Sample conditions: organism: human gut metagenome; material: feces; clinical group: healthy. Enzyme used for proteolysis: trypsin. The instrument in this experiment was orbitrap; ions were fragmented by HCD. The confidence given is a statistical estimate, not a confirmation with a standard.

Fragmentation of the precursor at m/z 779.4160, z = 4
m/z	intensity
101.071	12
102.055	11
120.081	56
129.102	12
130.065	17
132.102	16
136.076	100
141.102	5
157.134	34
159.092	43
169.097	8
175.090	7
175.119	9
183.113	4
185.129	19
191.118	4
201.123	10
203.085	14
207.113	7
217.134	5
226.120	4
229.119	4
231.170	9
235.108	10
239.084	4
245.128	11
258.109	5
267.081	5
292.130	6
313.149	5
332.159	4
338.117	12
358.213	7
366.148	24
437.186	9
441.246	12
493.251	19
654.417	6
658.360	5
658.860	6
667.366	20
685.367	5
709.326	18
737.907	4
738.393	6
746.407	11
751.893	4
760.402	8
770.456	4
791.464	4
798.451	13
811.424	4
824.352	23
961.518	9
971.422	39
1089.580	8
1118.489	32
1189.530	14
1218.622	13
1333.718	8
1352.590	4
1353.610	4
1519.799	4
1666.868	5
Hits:
- AILDKLHNLNSNWFPAGSKPFIYQEVI	90%
Modifications: none
Elemental formula: C147H220N36O39
Precursor mass error: +0.3 ppm
Intensity explained: 56%
Backbone bonds with an ion: 7 of 26
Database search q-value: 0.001
Peptide ends: one end was not made by the enzyme
Assigned peaks: 101.071 Q immonium, 102.055 E immonium, 120.081 F immonium, 132.102 y1, 136.076 Y immonium, 141.102 PA-CO internal, 157.134 a2, 159.092 W immonium, 169.097 PA internal, 185.129 b2, 201.123 LD-CO internal, 217.134 FP-CO internal, 226.120 PAG internal, 229.119 LD internal, 231.170 y2, 245.128 FP internal, 258.109 QE internal, 292.130 YQ internal, 313.149 PAGS internal, 358.213 PFI internal, 441.246 PAGSK internal, 654.417 b6, 658.360 b12-H2O²⁺, 658.860 b12-H2O²⁺+i, 667.366 b12²⁺, 746.407 y6-H2O, 751.893 b13-NH3²⁺, 760.402 b13²⁺, 1333.718 b12, 1519.799 b13, 1666.868 b14